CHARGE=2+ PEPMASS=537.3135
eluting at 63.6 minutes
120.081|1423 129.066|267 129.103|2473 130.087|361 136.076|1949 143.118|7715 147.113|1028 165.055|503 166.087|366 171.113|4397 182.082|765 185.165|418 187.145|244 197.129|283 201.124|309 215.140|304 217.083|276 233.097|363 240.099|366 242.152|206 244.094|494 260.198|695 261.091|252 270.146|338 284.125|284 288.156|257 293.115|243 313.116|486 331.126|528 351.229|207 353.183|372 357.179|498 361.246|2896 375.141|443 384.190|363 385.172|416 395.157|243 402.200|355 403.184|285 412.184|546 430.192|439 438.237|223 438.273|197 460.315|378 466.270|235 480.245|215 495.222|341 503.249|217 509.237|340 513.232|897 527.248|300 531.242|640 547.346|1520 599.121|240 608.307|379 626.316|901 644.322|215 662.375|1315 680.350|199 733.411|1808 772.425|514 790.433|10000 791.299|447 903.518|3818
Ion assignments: y1 +K (147.113), y2 +L (260.198), y3 +T (361.246), y4 +V (460.315), y5 +S (547.346), y6 +D (662.375), y7 +A (733.411), y8 +G (790.433), y9 +I (903.518), b2 +AV (171.113), y1-H2O (129.103), y1-NH3 (130.087), y8-H2O (772.425), a2 (143.118), int. GA (129.066), int. TL-CO (187.145), int. TL-H2O (197.129), int. VT (201.124), int. TL (215.140), int. IGA (242.152), int. GAD (244.094), int. SVT-H2O (270.146), int. SVT (288.156), int. GADS (331.126), int. IGAD (357.179), int. DSVT (403.184)
Possible identities:
1. AVIGADSVTLK - 0.99
PTMs: none
Theoretical neutral mass: 1072.6128 Da
Precursor mass error: -0.4 ppm
Intensity explained: 72%
Cleavages seen: 9 of 10
Source protein: U3 small nucleolar RNA-associated protein 6 homolog (UTP6, Q9NYH9)
Location: 467-477
Species: Homo sapiens
Order not fixed by the main ion series: A1-V2

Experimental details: The analysed material came from Homo sapiens. The sample: material: lung tumor tissue; clinical group: non-small cell lung carcinoma; extract: MHC class I immunoprecipitation (W6/32), eluted peptides. Peptides analyzed as is, no protease digest. Data were collected on orbitrap.